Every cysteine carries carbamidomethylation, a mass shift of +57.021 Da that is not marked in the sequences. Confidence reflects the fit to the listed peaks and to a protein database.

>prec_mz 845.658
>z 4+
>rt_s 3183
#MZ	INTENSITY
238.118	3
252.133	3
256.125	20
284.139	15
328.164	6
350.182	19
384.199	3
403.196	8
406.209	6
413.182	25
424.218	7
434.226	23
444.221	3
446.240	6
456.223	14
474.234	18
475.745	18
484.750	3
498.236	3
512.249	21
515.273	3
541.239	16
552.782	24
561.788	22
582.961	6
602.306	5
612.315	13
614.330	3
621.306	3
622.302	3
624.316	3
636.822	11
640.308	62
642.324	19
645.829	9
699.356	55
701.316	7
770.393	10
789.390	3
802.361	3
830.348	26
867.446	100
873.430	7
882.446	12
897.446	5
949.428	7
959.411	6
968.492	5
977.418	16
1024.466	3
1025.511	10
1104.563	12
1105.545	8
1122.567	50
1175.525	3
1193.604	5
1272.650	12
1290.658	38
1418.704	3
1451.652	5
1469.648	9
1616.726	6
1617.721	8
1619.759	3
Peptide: GAPWEVPDTASTQEFPTFGAPAPGTPAPSWGPR - 99%
PTMs: none | Calculated mass: 3378.5946 Da | Backbone bonds with an ion: 16 of 32 | Measured neutral mass: 3378.603 Da | Order not fixed by the main ion series: G1-E5, P7-A10, S11-E14, P16-F18, G19-A20, W30-R33
Peak annotations:
284.139 → internal PW
350.182 → y6²⁺
403.196 → internal PTFG
413.182 → internal PWE
424.218 → internal PAPGT
434.226 → y8²⁺
474.234 → internal PTFGA
475.745 → y9-H2O²⁺
484.750 → y9²⁺
512.249 → internal PWEV
515.273 → y4
541.239 → b5
552.782 → y11-H2O²⁺
561.788 → y11²⁺
602.306 → y5
612.315 → a6
622.302 → b6-H2O
636.822 → y13-H2O²⁺
640.308 → b6
645.829 → y13²⁺
699.356 → y6
770.393 → y7
867.446 → y8
882.446 → y18²⁺
968.492 → y9
1024.466 → b10
1025.511 → y10
1104.563 → y11-H2O
1105.545 → y11-NH3
1122.567 → y11
1193.604 → y12
1272.650 → y13-H2O
1290.658 → y13
1418.704 → y15
1451.652 → b14-H2O
1469.648 → b14
1616.726 → b15
1617.721 → b15 13C

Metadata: This one is from Nezara viridula. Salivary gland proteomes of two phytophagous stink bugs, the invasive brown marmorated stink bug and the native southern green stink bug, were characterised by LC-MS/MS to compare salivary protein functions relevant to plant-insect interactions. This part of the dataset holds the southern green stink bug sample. Experimental condition: material: salivary glands; sex and stage: mature female; extract: soluble protein extract, trypsin digest. Protein cleavage by trypsin. Source instrument: Q Exactive Plus.